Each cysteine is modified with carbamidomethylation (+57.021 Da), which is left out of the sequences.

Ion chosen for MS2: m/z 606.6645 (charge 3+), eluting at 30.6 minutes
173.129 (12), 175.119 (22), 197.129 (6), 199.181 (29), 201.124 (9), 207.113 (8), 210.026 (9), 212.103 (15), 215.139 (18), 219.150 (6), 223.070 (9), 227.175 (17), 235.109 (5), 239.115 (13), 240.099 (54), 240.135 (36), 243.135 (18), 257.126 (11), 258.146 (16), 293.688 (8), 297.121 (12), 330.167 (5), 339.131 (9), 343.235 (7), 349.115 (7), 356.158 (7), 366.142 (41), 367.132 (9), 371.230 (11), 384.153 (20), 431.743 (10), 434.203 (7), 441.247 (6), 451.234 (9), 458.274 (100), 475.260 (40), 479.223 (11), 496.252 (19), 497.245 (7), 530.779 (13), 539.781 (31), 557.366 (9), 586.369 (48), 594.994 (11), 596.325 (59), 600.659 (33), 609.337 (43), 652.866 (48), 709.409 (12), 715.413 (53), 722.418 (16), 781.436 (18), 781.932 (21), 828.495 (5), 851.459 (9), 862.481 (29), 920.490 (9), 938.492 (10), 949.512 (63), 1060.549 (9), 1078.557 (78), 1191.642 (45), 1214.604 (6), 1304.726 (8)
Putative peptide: QQGSLIIESFEKPSVR
Est. probability: 99%
Other contenders: n/a
Modifications: none; Formula: C80H132N22O26; Calculated monoisotopic mass: 1816.9683 Da; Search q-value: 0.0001; Residues whose order the peaks leave open: G3-S4, P13-V15
Matched peaks: 173.13 [SL-CO internal], 175.12 [y1], 199.18 [LI-CO internal], 201.12 [SL internal], 207.11 [SF-CO internal], 215.14 [IE-CO internal], 227.18 [LI internal], 235.11 [SF internal], 239.12 [b2-H2O], 240.10 [b2-NH3], 240.14 [EK-H2O internal], 243.14 [IE internal], 257.13 [b2], 258.15 [EK internal], 293.69 [y5++], 297.12 [b3-NH3], 330.17 [IES internal], 371.23 [GSLI internal], 384.15 [b4-NH3], 431.74 [y7++], 441.25 [y4-NH3], 458.27 [y4], 475.26 [y8++], 496.25 [b5-H2O], 530.78 [y9-H2O++], 539.78 [y9++], 586.37 [y5], 596.33 [y10++], 600.66 [precursor-H2O+++], 609.34 [b6-H2O], 652.87 [y11++], 709.41 [y12++], 715.41 [y6], 722.42 [b7-H2O], 781.44 [y14++], 781.93 [y14++ isotope], 851.46 [b8-H2O], 862.48 [y7], 938.49 [b9-H2O], 949.51 [y8], 1060.55 [y9-H2O], 1078.56 [y9], 1191.64 [y10], 1214.60 [b11-H2O], 1304.73 [y11]

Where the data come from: Biotin labelling (50 µM); streptavidin bead enrichment; SP3 tryptic digestion; nanoLC on HSS-T3 C18 with a 40-min gradient; Orbitrap Exploris 480 positive-mode DDA Top10; label-free quantification in MaxQuant; three technical replicates. Sample details: organism: Plasmodium falciparum; strain: NF54; extract: streptavidin pull-down of biotinylated proteins; method: nanoLC-MS/MS Orbitrap Exploris 480 DDA positive mode. The digest was prepared with trypsin. Tandem mass spectra were obtained by HCD.